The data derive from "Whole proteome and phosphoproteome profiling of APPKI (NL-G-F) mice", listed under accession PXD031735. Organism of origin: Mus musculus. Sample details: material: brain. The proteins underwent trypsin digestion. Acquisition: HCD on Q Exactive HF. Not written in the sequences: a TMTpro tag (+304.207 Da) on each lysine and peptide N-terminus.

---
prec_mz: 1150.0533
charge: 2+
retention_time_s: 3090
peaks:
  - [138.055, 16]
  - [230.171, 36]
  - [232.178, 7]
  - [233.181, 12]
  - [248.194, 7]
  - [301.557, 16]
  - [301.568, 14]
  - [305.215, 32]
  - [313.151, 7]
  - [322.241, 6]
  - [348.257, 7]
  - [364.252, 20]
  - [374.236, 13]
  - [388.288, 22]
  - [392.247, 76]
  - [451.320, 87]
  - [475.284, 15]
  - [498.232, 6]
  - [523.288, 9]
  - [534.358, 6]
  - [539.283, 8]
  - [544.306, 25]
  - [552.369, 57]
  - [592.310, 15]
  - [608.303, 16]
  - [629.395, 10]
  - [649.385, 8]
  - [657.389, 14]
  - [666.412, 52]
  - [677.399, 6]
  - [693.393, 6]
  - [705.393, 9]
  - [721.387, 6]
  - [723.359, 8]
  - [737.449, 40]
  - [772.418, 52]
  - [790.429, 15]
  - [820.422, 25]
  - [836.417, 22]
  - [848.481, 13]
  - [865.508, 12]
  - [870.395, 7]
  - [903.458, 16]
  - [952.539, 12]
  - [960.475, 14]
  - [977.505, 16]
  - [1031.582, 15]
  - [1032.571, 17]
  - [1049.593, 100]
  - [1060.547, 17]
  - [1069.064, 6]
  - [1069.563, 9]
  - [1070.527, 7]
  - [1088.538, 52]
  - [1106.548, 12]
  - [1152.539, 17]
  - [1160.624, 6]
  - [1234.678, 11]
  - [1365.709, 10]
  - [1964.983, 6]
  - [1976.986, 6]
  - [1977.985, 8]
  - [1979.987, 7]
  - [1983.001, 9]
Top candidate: SM[+15.9949]S[+79.9663]LDMGQPSQANTK
Probability: 65%
Next best: SMS[+79.9663]LDM[+15.9949]GQPSQANTK (prob. 30%)
Explained peaks (best match): 305.215 = whole tag; 313.151 = QPS internal; 364.252 = a_1; 392.247 = b_1; 451.320 = y_1; 475.284 = b_2-CH4SO; 498.232 = PSQAN internal; 534.358 = y_2-H2O; 539.283 = b_2; 552.369 = y_2; 608.303 = b_3-H3PO4; 649.385 = y_3-NH3; 666.412 = y_3; 721.387 = b_4-H3PO4; 737.449 = y_4; 836.417 = b_5-H3PO4; 848.481 = y_5-NH3; 865.508 = y_5; 870.395 = b_5-CH4SO; 952.539 = y_6; 1031.582 = y_7-H2O; 1032.571 = y_7-NH3; 1049.593 = y_7; 1152.539 = b_8-H3PO4; 1160.624 = y_8-NH3; 1234.678 = y_9; 1365.709 = y_10